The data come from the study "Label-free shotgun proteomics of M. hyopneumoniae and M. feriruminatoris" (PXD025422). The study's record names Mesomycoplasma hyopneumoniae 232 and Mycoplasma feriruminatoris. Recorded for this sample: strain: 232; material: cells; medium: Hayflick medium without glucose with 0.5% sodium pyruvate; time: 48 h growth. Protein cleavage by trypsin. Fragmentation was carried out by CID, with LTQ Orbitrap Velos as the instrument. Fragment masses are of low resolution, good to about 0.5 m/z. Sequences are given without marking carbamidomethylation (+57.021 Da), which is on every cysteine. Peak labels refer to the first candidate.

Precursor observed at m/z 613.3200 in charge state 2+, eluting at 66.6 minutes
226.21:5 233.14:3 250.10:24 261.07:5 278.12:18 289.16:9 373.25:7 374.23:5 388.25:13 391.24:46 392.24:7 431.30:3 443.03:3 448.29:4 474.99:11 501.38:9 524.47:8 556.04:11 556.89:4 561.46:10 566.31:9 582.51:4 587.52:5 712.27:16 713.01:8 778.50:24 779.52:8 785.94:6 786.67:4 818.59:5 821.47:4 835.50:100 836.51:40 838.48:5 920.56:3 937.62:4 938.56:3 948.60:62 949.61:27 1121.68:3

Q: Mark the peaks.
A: 250.10 a2 | 261.07 b2-NH3 | 278.12 b2 | 289.16 y2 | 373.25 b3-H2O | 388.25 y3 | 391.24 b3 | 392.24 b3+i | 431.30 b4-NH3 | 448.29 b4 | 474.99 y8²⁺ | 501.38 y4 | 778.50 y6 | 779.52 y6+i | 818.59 y7-NH3 | 821.47 b7-NH3 | 835.50 y7 | 836.51 y7+i | 838.48 b7 | 920.56 b8-NH3 | 937.62 b8 | 938.56 b8+i | 948.60 y8 | 949.61 y8+i

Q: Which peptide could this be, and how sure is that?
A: NYLGYNLVNR
Reliability: 99%
Lower-ranked matches: none found